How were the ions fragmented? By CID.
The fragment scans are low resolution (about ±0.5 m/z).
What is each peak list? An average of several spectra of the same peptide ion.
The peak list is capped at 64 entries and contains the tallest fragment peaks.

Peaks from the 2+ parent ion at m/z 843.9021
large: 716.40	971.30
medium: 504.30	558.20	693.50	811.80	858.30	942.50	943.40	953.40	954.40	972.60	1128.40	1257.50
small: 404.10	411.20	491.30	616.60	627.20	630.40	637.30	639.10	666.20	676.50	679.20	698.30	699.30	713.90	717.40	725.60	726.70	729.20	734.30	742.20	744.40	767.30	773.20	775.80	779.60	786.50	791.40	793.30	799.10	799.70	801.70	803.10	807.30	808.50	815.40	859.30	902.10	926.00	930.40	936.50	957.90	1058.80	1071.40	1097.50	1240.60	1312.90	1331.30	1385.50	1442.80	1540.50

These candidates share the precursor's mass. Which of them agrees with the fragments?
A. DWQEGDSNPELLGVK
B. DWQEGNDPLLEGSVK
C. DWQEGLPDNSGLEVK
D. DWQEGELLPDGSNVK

Best fit: D

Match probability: 0.99
Annotated peaks:
m/z 504.30: y5
m/z 693.50: y13(2+)
m/z 698.30: y7-18
m/z 716.40: y7
m/z 717.40: y7 iso1
m/z 786.50: y14(2+)
m/z 858.30: b7
m/z 859.30: b7 iso1
m/z 942.50: y9
m/z 953.40: b8-18
m/z 971.30: b8
m/z 1071.40: y10
m/z 1128.40: y11
m/z 1257.50: y12
m/z 1540.50: b14